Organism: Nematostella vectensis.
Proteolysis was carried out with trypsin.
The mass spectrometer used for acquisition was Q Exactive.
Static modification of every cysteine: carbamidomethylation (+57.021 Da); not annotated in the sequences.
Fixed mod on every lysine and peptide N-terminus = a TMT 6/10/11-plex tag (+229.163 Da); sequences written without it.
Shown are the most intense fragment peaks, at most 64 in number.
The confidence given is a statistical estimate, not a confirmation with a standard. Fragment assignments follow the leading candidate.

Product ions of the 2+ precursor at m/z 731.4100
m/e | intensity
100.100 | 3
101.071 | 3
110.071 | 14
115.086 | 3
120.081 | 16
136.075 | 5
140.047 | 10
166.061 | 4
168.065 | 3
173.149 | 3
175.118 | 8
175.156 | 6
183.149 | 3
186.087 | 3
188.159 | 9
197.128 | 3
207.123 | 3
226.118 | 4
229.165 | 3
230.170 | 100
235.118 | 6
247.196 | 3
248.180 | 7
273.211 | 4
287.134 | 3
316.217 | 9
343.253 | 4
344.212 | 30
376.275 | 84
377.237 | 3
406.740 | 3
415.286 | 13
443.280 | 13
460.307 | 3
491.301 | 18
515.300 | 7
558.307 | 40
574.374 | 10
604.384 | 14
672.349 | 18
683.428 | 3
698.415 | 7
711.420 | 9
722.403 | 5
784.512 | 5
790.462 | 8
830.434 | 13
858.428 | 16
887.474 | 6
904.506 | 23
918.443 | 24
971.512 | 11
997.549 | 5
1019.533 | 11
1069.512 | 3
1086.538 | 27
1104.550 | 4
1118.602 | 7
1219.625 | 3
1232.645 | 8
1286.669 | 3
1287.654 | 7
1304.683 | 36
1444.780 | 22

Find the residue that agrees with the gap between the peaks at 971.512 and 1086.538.
Difference 115.026, in line with aspartate (D) (residue mass 115.027).

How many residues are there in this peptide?
8 residues in total.

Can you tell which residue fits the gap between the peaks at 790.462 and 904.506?
Subtraction gives 114.044, which matches the residue mass of asparagine (N) (114.043).

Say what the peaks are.
376.275 -> y1 +K, 491.301 -> y2 +D, 604.384 -> y3 +L, 790.462 -> y4 +W, 904.506 -> y5 +N, 1019.533 -> y6 +D, 1118.602 -> y7 +V, 344.212 -> b1 +N, 443.280 -> b2 +V, 558.307 -> b3 +D, 672.349 -> b4 +N, 858.428 -> b5 +W, 971.512 -> b6 +L, 1086.538 -> b7 +D, 887.474 -> y5-17, 1069.512 -> b7-17, 316.217 -> a1, 415.286 -> a2, 830.434 -> a5, 722.403 -> precursor-18(2+), 230.170 -> cleaved tag

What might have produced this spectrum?
NVDNWLDK, 99%

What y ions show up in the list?
y1, y2, y3, y4, y5, y6 and y7.

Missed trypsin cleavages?
Zero.